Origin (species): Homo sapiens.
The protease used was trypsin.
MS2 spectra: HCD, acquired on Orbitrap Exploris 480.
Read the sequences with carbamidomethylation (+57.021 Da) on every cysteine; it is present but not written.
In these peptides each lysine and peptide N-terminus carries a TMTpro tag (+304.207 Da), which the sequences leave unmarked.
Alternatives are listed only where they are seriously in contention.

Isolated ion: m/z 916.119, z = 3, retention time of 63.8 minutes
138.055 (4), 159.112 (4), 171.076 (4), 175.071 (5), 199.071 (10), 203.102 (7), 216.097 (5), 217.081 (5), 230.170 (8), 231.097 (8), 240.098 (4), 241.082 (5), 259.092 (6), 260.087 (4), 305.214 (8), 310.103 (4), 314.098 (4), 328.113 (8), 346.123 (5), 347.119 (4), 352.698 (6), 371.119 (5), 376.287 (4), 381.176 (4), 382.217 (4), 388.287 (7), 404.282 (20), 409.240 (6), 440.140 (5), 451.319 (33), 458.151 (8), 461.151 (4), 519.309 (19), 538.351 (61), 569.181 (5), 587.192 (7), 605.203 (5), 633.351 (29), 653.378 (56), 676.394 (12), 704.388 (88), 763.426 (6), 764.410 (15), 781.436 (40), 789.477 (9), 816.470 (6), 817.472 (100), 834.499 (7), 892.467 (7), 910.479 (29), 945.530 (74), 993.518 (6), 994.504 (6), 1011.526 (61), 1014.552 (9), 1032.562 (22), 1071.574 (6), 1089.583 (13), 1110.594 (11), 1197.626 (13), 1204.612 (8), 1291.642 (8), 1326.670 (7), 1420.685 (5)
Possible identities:
1) VDNALQSGN[Deamidated]SQ[Deamidated]ESVTEQDSK | 98%
Molecular formula: C100[13C]14H186N26[15N]4O47 | Intensity explained: 89% | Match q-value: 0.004 | Observed mass: 2745.335 Da | Residues the ladder does not order: none
Peak identities:
199.071	int. SQ[Deamidated]-H2O
203.102	int. TE-CO
216.097	int. QS
217.081	int. SQ[Deamidated]
231.097	int. TE
241.082	int. Q[Deamidated]E-H2O
259.092	int. Q[Deamidated]E
260.087	int. SGN[Deamidated]
305.214	whole tag
328.113	int. SQ[Deamidated]E-H2O
346.123	int. SQ[Deamidated]E
347.119	int. SGN[Deamidated]S
376.287	a1
382.217	y4-H2O²⁺
404.282	b1
451.319	y1
461.151	int. N[Deamidated]SQ[Deamidated]E
519.309	b2
538.351	y2
633.351	b3
653.378	y3
676.394	a4
704.388	b4
763.426	y4-H2O
764.410	y4-NH3
781.436	y4
789.477	a5
817.472	b5
892.467	y5-H2O
910.479	y5
945.530	b6
993.518	y6-H2O
994.504	y6-NH3
1011.526	y6
1014.552	b7-H2O
1032.562	b7
1071.574	b8-H2O
1089.583	b8
1110.594	y7
1197.626	y8
1204.612	b9
1291.642	b10
1326.670	y9
1420.685	b11